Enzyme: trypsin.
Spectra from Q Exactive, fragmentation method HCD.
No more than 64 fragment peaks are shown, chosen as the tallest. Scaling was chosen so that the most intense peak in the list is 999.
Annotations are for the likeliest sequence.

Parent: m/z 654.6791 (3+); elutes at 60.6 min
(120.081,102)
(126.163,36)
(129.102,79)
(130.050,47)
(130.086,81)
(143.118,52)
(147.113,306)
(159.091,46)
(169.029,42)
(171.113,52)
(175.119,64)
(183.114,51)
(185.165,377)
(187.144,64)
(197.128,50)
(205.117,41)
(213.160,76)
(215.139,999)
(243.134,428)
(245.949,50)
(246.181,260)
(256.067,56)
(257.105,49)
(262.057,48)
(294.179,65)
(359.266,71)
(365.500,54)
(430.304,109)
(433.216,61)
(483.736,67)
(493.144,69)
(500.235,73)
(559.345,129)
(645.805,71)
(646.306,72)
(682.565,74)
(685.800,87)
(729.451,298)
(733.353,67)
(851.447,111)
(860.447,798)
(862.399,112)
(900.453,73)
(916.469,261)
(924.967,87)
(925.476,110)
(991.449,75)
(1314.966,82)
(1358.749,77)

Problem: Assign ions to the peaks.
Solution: 147.113 is y1 +K; 246.181 is y2 +V; 359.266 is y3 +L; 430.304 is y4 +A; 559.345 is y5 +E; 729.451 is y7 +GL; 860.447 is y16^2+; 924.967 is y17^2+ +E; 243.134 is b2 +LE; 645.805 is b12^2+; 129.102 is y1-18; 130.086 is y1-17; 851.447 is y16-18^2+; 916.469 is y17-17^2+; 900.453 is b8-18; 215.139 is a2; 143.118 is int GL-28; 171.113 is int GL; 185.165 is int LV-28; 213.160 is int LV; 646.306 is b12^2+ iso1; 925.476 is y17^2+ iso1

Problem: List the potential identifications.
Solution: LETGRYPTGEEGLEALVK - very strong, 99%

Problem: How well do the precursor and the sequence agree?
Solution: Theoretical m/z 654.6775; mass error +2.5 ppm.

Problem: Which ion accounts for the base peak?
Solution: At m/z 215.139 the ion is a2, which denotes the first 2 residues (LE), charge 1+, minus CO.

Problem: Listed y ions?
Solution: y1, y2, y3, y4, y5, y7, y16 and y17.